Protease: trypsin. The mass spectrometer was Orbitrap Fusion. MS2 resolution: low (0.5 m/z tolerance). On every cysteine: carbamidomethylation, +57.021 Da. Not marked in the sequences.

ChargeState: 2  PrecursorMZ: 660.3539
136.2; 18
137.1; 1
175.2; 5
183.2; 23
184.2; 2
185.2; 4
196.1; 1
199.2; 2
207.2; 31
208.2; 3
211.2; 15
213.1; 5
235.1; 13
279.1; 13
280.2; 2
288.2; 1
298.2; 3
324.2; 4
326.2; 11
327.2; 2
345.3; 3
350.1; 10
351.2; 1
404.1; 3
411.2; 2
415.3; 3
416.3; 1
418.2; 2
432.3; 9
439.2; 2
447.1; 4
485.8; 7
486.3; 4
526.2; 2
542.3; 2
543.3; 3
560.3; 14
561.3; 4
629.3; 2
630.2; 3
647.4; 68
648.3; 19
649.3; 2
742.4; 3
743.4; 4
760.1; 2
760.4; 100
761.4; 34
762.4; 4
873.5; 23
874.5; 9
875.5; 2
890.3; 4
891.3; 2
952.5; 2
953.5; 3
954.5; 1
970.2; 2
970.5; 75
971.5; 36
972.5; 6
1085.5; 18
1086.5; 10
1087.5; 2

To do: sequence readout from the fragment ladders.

Precursor neutral mass is 1318.693 Da (m/z 660.3539, charge state 2+).

y ions: C-terminus first, starting mass water plus a proton (19.018):
y1 175.2: +156.2 = R
y2 288.2: +113.0 = L/I
y3 345.3: +57.1 = G
y4 432.3: +87.0 = S
y6 647.4: +215.1 = perhaps K/Q + S, or N + T (order unknown)
y7 760.4: +113.0 = L/I
y8 873.5: +113.1 = L/I
y9 970.5: +97.0 = P
y10 1085.5: +115.0 = D
Interval from the last y ion to the full peptide (MH+): 234.2 = perhaps A + Y, or F + S, or H + P, or M(+15.99) + S (order unknown)

Here is the b series, read from the N-terminus and starting from a proton (1.007):
b2 235.1: +234.1 = perhaps A + Y, or F + S, or H + P, or M(+15.99) + S (order unknown)
b3 350.1: +115.0 = D
b4 447.1: +97.0 = P

Together the steps give [gap 234.1]DPLL[gap 215.1]SGLR, with each open stretch written as its mass. L is written for L/I.

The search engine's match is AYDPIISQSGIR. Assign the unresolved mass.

The gap of 234.1 is AY, calculated 234.100.
The gap of 215.1 is SQ, calculated 215.091.
Its calculated mass is 1318.688 Da, and the precursor gives 1318.693.

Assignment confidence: firm, 99%
Peak identities: 175.2 is y1; 288.2 is y2; 345.3 is y3; 432.3 is y4; 647.4 is y6; 324.2 is y6 2+; 760.4 is y7; 873.5 is y8; 970.5 is y9; 485.8 is y9 2+; 1085.5 is y10; 235.1 is b2; 350.1 is b3; 447.1 is b4; 415.3 is y4-NH3; 629.3 is y6-H2O; 630.2 is y6-NH3; 952.5 is y9-H2O; 953.5 is y9-NH3; 207.2 is a2; 560.3 is b5 or y5; 136.2 is immonium Y; 351.2 is b3 M+1; 648.3 is y6 M+1; 761.4 is y7 M+1; 874.5 is y8 M+1; 954.5 is y9-NH3 M+1; 971.5 is y9 M+1; 1086.5 is y10 M+1